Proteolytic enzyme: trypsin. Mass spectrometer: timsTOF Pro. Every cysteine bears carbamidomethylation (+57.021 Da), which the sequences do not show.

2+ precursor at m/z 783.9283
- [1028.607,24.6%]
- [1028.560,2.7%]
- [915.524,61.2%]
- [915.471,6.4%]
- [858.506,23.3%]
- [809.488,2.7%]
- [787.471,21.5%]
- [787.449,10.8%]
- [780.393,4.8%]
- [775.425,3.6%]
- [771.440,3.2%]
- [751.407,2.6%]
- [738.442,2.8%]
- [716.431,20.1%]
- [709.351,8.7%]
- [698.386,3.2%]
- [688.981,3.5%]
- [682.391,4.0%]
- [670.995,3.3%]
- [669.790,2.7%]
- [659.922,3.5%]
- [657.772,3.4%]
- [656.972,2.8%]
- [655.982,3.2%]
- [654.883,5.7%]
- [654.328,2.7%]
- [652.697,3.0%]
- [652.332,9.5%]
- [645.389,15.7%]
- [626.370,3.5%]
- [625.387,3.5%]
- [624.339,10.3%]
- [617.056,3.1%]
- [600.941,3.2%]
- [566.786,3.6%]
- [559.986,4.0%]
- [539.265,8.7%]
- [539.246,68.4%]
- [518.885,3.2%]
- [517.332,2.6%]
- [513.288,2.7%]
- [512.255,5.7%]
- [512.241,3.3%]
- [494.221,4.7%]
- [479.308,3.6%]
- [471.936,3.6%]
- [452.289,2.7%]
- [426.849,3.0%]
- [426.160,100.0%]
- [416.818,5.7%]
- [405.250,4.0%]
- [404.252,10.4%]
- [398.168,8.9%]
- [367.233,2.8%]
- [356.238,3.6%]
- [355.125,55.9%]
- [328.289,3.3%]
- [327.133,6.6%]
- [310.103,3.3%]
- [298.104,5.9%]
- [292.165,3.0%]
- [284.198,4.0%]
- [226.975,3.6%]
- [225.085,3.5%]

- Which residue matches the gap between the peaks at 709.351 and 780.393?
  It works out to 71.042, which fits alanine (A) (residue mass 71.037).

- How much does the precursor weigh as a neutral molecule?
  By the relation M = (m/z − 1.00728) × 2, M is 1565.842 Da.

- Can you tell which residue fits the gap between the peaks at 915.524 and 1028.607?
  Between the peaks lies a gap of 113.083, matching leucine or isoleucine (L/I), for which the residue mass is 113.084.

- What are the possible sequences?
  {"[-17.0265]-QEGGALIGAAAGALLGSK": 0.99}

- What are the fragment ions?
  m/z 284.198: int LIG
m/z 298.104: b3
m/z 327.133: a4
m/z 355.125: b4
m/z 398.168: a5
m/z 404.252: y4
m/z 426.160: b5
m/z 517.332: y5
m/z 539.246: b6
m/z 624.339: a7
m/z 626.370: y15-H2O 2+
m/z 645.389: y7
m/z 652.332: b7
m/z 654.883: y16-H2O 2+
m/z 709.351: b8
m/z 716.431: y8
m/z 775.425: prec-NH3 2+
m/z 780.393: b9
m/z 787.471: y9
m/z 858.506: y10
m/z 915.524: y11
m/z 1028.607: y12

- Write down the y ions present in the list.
  y4, y5, y7, y8, y9, y10, y11 and y12.

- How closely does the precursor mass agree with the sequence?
  m/z calculated: 783.9279. Resulting error: +0.5 ppm.

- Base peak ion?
  That's b5 at m/z 426.160, in other words the first 5 residues (QEGGA), charge 1+.